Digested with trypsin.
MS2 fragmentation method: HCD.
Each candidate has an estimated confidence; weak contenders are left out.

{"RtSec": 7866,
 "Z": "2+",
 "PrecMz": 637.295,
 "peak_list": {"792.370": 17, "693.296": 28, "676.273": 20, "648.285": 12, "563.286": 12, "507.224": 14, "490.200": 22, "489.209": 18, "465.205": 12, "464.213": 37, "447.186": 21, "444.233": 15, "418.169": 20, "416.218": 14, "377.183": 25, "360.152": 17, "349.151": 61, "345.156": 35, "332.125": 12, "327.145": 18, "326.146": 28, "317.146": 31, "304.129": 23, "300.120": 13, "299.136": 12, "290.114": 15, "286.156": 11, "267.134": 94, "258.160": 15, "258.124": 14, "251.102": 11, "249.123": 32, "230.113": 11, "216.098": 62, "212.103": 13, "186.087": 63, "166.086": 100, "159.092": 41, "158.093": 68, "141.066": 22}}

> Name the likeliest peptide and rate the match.
NAYSAWVSQTF
Confidence in the match: almost certain, 99%

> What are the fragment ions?
166.09: y1
267.13: y2
158.09: a2
186.09: b2
216.10: internal SQ
349.15: b3
159.09: imm W
464.21: y4-H2O
345.16: internal SAW
249.12: y2-H2O
317.15: internal SQT
693.30: b6
377.18: y3-H2O
418.17: b4-H2O
676.27: b6-NH3
489.21: b5-H2O
327.15: internal SAW-H2O
792.37: b7
258.16: internal WV-CO
258.12: internal AW
507.22: b5
212.10: internal QT-H2O
563.29: y5-H2O
332.13: b3-NH3
299.14: internal SQT-H2O
286.16: internal WV
251.10: internal YS
230.11: internal QT

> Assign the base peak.
m/z 166.086 is assigned as y1, that is, the last residue (F), charge 1+.

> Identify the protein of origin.
Iron-containing redox enzyme family protein (B9G79_06940, A0A1Z3N7A0, Bdellovibrio bacteriovorus), residues 31 to 41.